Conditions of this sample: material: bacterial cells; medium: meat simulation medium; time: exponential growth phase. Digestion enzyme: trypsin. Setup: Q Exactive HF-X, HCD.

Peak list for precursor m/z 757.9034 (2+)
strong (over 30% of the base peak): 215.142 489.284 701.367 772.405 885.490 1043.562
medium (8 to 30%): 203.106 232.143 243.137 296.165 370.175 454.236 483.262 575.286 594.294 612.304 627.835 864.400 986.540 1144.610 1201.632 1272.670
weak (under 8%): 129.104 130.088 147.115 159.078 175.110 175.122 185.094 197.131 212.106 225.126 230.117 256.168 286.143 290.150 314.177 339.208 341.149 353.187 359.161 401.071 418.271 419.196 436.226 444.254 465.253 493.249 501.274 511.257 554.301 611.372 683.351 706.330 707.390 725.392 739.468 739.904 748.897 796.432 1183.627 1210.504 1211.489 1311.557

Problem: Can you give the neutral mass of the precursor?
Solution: By the relation M = (m/z − 1.00728) × 2, M is 1513.792 Da.

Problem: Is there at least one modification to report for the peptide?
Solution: No, there is none to report.

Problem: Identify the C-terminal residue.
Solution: R, that is, arginine.

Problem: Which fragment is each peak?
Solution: 159.078 = int GT | 175.122 = y1 | 212.106 = int AGT-H2O | 215.142 = a2 | 225.126 = b2-H2O | 230.117 = int AGT | 232.143 = y2 | 243.137 = b2 | 296.165 = b3-H2O | 314.177 = b3 | 341.149 = int APDG | 353.187 = b4-H2O | 454.236 = b5-H2O | 489.284 = y5 | 511.257 = b6-H2O | 612.304 = b7-H2O | 627.835 = y14-H2O(2+) | 683.351 = y7-H2O | 701.367 = y7 | 725.392 = b8-H2O | 748.897 = parent-H2O(2+) | 772.405 = y8 | 796.432 = b9-H2O | 885.490 = y9 | 986.540 = y10 | 1043.562 = y11 | 1144.610 = y12 | 1183.627 = y13-H2O | 1201.632 = y13 | 1272.670 = y14

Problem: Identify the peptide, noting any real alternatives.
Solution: EIAGTGTIAPDGTVGR (prob. 99%)

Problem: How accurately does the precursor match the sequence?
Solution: The error is +12.3 ppm relative to the theoretical m/z of 757.8941.

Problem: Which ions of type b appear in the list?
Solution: b2 and b3.